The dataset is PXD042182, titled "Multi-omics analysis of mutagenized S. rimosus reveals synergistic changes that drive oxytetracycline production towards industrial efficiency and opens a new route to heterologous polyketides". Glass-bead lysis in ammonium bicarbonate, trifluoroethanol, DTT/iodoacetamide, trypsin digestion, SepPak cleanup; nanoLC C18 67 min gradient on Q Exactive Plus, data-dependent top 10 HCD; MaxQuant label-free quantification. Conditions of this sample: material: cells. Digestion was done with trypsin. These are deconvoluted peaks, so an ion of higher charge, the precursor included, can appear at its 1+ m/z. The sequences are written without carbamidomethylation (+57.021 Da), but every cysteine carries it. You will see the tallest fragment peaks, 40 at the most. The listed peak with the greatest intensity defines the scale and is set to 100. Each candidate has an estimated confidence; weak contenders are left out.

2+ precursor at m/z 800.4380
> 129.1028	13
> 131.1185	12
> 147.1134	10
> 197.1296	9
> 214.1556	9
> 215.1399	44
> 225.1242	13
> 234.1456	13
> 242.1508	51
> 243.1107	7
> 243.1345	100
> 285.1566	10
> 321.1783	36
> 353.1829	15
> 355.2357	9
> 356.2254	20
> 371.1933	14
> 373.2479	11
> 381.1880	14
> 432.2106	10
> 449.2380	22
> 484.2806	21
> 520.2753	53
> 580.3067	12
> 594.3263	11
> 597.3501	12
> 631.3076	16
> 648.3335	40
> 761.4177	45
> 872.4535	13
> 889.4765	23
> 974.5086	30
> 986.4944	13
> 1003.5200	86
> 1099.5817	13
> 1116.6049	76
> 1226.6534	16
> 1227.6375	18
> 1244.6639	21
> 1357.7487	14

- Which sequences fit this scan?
  LELQLNQLQAQSSK
Posterior probability: 0.99
Other contenders: none found

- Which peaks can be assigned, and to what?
  129.1028  y1-H2O
147.1134  y1
214.1556  internal LQ-CO
215.1399  a2
225.1242  b2-H2O
234.1456  y2
242.1508  internal LQ
243.1107  internal NQ
243.1345  b2
321.1783  y3
353.1829  internal ELQ-H2O
355.2357  internal LQL
371.1933  internal ELQ
432.2106  y4-NH3
449.2380  y4
484.2806  b4
520.2753  y5
631.3076  y6-NH3
648.3335  y6
761.4177  y7
872.4535  y8-NH3
889.4765  y8
986.4944  y9-NH3
1003.5200  y9
1099.5817  y10-NH3
1116.6049  y10
1226.6534  y11-H2O
1227.6375  y11-NH3
1244.6639  y11
1357.7487  y12

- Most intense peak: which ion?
  The ion at m/z 243.1345 is b2, corresponding to the first 2 residues (LE), charge 1+.